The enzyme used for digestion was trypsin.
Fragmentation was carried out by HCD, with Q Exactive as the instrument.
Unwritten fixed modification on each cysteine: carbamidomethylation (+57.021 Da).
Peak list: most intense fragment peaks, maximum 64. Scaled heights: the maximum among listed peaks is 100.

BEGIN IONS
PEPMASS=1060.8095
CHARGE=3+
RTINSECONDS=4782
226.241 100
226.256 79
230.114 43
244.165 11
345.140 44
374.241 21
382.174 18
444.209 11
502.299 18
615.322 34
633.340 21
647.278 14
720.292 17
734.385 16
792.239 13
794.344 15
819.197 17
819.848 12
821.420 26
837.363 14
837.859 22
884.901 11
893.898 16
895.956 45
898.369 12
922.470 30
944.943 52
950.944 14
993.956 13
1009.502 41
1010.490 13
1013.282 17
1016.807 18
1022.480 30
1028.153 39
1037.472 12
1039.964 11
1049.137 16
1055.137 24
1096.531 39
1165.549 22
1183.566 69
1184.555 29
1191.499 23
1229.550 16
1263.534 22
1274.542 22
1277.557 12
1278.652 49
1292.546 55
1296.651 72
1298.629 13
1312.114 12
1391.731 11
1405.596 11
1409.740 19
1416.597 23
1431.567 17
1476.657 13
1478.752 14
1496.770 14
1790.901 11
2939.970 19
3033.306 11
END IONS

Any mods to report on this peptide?
Affirmative: oxidation on M6 and phosphorylation on S13.

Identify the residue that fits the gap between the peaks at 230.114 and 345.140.
A residue mass of 115.027, that of aspartate (D), matches the observed gap of 115.026.

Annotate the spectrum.
230.114 is b2 | 345.140 is b3 | 374.241 is y3 | 444.209 is b4 | 502.299 is y4 | 633.340 is y5 | 720.292 is b6 | 734.385 is y6 | 821.420 is y7 | 837.363 is b15-H3PO4^2+ | 837.859 is b15-H3PO4^2+ 13C | 893.898 is b16-H3PO4^2+ | 895.956 is y17-H3PO4^2+ | 922.470 is y8 | 944.943 is y17^2+ | 993.956 is b18-H3PO4^2+ | 1009.502 is y9 | 1028.153 is precursor-H3PO4^3+ | 1037.472 is b19-H3PO4^2+ | 1055.137 is precursor-NH3^3+ | 1096.531 is y10 | 1165.549 is y11-H2O | 1183.566 is y11 | 1191.499 is b10 | 1274.542 is b23^2+ | 1278.652 is y12-H2O | 1292.546 is b11 | 1296.651 is y12 | 1391.731 is y13-H2O | 1409.740 is y13 | 1478.752 is y14-H2O | 1496.770 is y14 | 1790.901 is y17-H3PO4

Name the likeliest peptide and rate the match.
TQDVEM(ox)KDNNTPS(ph)QSIISSSTSTMQNLK (90%); alternatively TQDVEM(ox)KDNNTPSQS(ph)IISSSTSTMQNLK (10%)

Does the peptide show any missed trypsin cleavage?
1 missed: after K7.

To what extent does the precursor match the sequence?
Referenced to the computed m/z of 1060.8073, the error is +2.1 ppm.